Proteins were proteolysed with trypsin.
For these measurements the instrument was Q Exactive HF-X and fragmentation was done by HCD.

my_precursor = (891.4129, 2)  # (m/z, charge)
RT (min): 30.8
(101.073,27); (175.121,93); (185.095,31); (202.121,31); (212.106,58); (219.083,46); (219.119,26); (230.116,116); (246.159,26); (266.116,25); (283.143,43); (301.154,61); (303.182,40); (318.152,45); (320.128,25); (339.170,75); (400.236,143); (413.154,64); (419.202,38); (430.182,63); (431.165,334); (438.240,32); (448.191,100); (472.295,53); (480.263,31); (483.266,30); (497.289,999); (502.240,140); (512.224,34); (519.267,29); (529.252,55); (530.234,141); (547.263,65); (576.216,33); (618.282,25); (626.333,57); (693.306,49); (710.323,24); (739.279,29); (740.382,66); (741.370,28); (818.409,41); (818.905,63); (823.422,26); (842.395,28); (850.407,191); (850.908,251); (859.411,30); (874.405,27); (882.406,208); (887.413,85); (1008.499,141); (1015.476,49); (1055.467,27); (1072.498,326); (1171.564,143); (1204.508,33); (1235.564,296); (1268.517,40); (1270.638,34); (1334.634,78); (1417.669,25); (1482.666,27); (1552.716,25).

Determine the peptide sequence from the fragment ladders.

Precursor m/z 891.4129 at 2+ works out to 1780.811 Da neutral mass.

The y ions, taken from the C-terminus, build up from water plus a proton (19.018):
y1 175.121: +156.103 = R
y2 246.159: +71.038 = A
y3 303.182: +57.023 = G
y4 400.236: +97.054 = P
y5 497.289: +97.053 = P
y6 626.333: +129.044 = E
y7 740.382: +114.049 = N
y8 887.413: +147.031 = M(+15.99)
y9 1015.476: +128.063 = Q
y10 1072.498: +57.022 = G
y11 1235.564: +163.066 = Y
y12 1334.634: +99.070 = V
y14 1552.716: +218.082 = perhaps A + M(+15.99), or M + S (order unknown)
MH+ minus the last y ion: 229.10 = perhaps Q + T (order unknown)

Reading the b ions from the N-terminus, with a proton (1.007) as the start:
b2 230.116: +229.109 = perhaps Q + T (order unknown)
b3 301.154: +71.038 = A
b4 448.191: +147.037 = M(+15.99)
b5 547.263: +99.072 = V
b6 710.323: +163.060 = Y

Sequence with mass gaps: (229.109 Da)AM[Oxidation]VYGQM[Oxidation]NEPPGAR.

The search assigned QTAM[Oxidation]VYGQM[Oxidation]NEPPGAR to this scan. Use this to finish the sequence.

The gap of 229.109 is QT, calculated 229.106.
The peptide's calculated mass is 1780.787 Da.

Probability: 0.99
What each peak is: 101.073 a1, 175.121 y1, 202.121 a2, 212.106 b2-H2O, 219.083 AM[Oxidation] internal, 230.116 b2, 246.159 y2, 283.143 b3-H2O, 301.154 b3, 303.182 y3, 318.152 AM[Oxidation]V internal, 400.236 y4, 419.202 TAM[Oxidation]V internal, 430.182 b4-H2O, 431.165 b4-NH3, 448.191 b4, 480.263 y5-NH3, 483.266 b5-CH4SO, 497.289 y5, 519.267 a5, 529.252 b5-H2O, 530.234 b5-NH3, 547.263 b5, 618.282 y11(2+), 626.333 y6, 693.306 b6-NH3, 710.323 b6, 740.382 y7, 823.422 y8-CH4SO, 859.411 precursor-CH4SO(2+), 882.406 precursor-H2O(2+), 887.413 y8, 1008.499 y10-CH4SO, 1015.476 y9, 1055.467 y10-NH3, 1072.498 y10, 1171.564 y11-CH4SO, 1235.564 y11, 1268.517 b11-NH3, 1270.638 y12-CH4SO, 1334.634 y12, 1417.669 y13-CH4SO, 1552.716 y14